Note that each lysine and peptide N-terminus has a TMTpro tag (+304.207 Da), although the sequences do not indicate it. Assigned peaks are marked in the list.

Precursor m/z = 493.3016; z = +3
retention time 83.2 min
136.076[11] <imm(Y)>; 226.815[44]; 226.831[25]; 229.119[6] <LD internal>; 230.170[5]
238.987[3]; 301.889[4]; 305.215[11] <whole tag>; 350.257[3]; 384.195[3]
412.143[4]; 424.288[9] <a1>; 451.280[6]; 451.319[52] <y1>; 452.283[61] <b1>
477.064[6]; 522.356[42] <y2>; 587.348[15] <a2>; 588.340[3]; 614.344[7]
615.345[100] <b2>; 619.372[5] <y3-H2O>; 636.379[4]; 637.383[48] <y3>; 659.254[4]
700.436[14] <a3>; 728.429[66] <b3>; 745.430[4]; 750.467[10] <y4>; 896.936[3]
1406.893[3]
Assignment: FYLLDAK, leaning, 65%; FYLIDAK, doubtful, 35%
Mass alone cannot separate the I and L versions.
Observed mass: 1476.883 Da

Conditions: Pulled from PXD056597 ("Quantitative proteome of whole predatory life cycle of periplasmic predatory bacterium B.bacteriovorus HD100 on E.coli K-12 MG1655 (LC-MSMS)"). The sample comes from Bdellovibrio bacteriovorus HD100. The digestion used trypsin. The measurements were made on Orbitrap Fusion Lumos.